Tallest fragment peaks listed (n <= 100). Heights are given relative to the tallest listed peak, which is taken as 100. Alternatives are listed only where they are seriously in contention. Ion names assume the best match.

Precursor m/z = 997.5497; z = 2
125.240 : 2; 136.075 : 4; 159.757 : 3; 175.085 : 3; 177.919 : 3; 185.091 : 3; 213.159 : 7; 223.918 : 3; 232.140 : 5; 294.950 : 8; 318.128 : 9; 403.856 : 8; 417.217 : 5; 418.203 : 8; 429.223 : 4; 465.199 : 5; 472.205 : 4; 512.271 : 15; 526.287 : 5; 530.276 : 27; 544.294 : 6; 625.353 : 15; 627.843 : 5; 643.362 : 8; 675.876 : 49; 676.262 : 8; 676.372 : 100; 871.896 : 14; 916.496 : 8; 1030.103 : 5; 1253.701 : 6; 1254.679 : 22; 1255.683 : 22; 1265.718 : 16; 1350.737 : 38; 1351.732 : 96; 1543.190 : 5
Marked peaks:
b2: 213.159
y2: 232.140
int(TTD): 318.128
y4: 418.203
b5-H2O: 512.271
b5: 530.276
b6-H2O: 625.353
y12 2+: 627.843
b6: 643.362
y13 2+: 676.372
y12: 1254.679
y12 13C: 1255.683
y13: 1351.732
Candidates, best first:
- LVTTDLPPQLANLTVAN(deam)GR [80%]
- LVTTDLPPQLAN(deam)LTVANGR [10%]
These differ only in where the modification sits.
Protein: Mediator of RNA polymerase II transcription subunit 14 (MED14, O60244) | Protein positions: 203-221

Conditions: The sample under study is from Homo sapiens. Digestion protease: trypsin. Fragmentation was carried out by HCD.